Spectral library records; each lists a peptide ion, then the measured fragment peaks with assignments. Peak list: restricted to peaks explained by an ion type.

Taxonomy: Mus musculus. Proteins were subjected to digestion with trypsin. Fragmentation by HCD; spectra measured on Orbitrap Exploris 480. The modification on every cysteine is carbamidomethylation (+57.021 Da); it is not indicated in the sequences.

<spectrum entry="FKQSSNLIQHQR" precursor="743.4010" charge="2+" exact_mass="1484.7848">
<mz_array>175.118 276.172 404.232 440.241 568.300 596.825 597.306 605.819 647.335 669.869 681.388 734.382 734.890 788.410 794.474 805.433 918.513 995.546 1082.571 1210.627</mz_array>
<intensity_array>226 339 267 290 359 171 250 514 106 218 250 393 999 108 164 151 143 231 564 514</intensity_array>
<ann>"y1" "b2" "b3" "y3" "y4" "y10-18^2+" "y10-17^2+" "y10^2+" "b11-18^2+" "y11^2+" "y5" "p-18^2+" "p-17^2+" "b7-17" "y6" "b7" "b8" "y8" "y9" "y10"</ann>
</spectrum>
Posterior probability: 99%